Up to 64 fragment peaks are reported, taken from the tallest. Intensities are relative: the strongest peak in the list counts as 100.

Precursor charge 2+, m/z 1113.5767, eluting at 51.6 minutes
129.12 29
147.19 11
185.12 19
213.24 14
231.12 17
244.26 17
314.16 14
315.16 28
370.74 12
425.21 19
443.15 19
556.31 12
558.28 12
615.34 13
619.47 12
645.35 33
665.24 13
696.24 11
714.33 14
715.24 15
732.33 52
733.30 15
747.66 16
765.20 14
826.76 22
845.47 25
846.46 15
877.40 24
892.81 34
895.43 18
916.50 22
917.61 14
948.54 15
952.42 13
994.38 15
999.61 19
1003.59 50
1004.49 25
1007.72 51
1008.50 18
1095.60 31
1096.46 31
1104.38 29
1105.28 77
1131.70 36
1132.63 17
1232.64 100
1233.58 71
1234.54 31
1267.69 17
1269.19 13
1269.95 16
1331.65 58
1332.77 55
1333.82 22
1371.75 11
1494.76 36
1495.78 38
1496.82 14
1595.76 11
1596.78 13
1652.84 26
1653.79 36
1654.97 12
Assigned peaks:
* 1232.64 = y12
* 1233.58 = y12 iso1
* 1331.65 = y13
* 1332.77 = y13 iso1
* 732.33 = y7 or b7
* 1007.72 = y19^2+
* 1003.59 = y10
* 1495.78 = y14 iso1
* 1131.70 = y11
* 1494.76 = y14
* 892.81 = y17^2+
* 645.35 = y6
* 1095.60 = b10
* 1104.38 = prec-18^2+
* 129.12 = y1-18
* 315.16 = y3
* 1652.84 = y16
* 845.47 = y8
* 1004.49 = y10 iso1
* 877.40 = b8-18
* 916.50 = y9
* 443.15 = b4
* 185.12 = a2
* 425.21 = b4-18
* 895.43 = b8
* 1132.63 = y11 iso1
* 846.46 = y8 iso1
* 994.38 = b9
* 213.24 = b2
* 314.16 = b3
* 917.61 = y9 iso1
* 714.33 = b7-18 or y7-18
* 1596.78 = y15 iso1
* 558.28 = y5
* 556.31 = b5-18
* 1595.76 = y15
* 147.19 = y1
First choice: LVTEMGTYVTQSALSSSRPAK (high, 99%)
Modified residues: none | Elemental formula: C95H160N26O33S | Intensity explained: 68% | Protein's organism: Xenopus laevis | Precursor neutral mass: 2225.139 Da | Residues whose order the peaks leave open: L1-V2, L14-S15, S17-R18, P19-A20

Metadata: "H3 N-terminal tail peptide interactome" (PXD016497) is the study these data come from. The sample was obtained from Xenopus laevis. Streptavidin beads carrying biotinylated H3.3 tail peptides incubated with interphase or mitotic egg extracts, washed, on-bead trypsin/LysC digestion, C18 StageTip desalting; RSLCnano nanoLC coupled to an Orbitrap Fusion Tribrid; Sequest HF search (Proteome Discoverer). Recorded for this sample: material: egg extract; extract: biotinylated H3.3 N-terminal tail peptide pull-down, streptavidin beads. Proteins were cut into peptides with trypsin. Fragmentation used: HCD. Expect fragment mass errors of up to 0.5 m/z.